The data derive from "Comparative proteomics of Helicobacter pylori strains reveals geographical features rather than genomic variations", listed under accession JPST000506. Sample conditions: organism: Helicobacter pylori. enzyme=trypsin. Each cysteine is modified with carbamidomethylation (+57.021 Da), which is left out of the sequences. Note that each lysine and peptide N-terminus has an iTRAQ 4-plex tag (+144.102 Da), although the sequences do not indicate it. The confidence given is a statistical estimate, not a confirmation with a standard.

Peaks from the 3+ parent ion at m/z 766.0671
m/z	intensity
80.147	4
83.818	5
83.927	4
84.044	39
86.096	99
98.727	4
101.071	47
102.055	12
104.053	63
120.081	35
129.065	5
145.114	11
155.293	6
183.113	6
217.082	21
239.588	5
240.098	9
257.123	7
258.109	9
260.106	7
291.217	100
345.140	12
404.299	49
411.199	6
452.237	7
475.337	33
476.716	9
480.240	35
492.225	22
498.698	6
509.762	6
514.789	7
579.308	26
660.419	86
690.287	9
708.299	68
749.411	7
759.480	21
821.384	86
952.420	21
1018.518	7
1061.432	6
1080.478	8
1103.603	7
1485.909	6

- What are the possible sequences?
  MTDSELMQLSEQVGQALK (near certain, 99%)

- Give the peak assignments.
  291.22 [y1] | 86.10 [imm(L/I)] | 821.38 [b6] | 660.42 [y5] | 708.30 [b5] | 104.05 [imm(M)] | 404.30 [y2] | 101.07 [imm(Q)] | 84.04 [imm(E-H2O)] | 475.34 [y3] | 492.23 [b3] | 952.42 [b7] | 759.48 [y6] | 217.08 [internal-TD] | 345.14 [internal-SEQ] | 102.06 [imm(E)] | 258.11 [internal-EQ] | 240.10 [internal-EQ-H2O] | 690.29 [b5-H2O] | 1080.48 [b8] | 257.12 [internal-GQA] | 1103.60 [y9] | 260.11 [internal-MQ]
Looks chimeric with: GFMVLGFPCNQFLEQEPGSDEEIK [z=4] - 480.24 [b3] | 579.31 [b4] | 749.41 [b6] | 1018.52 [y8]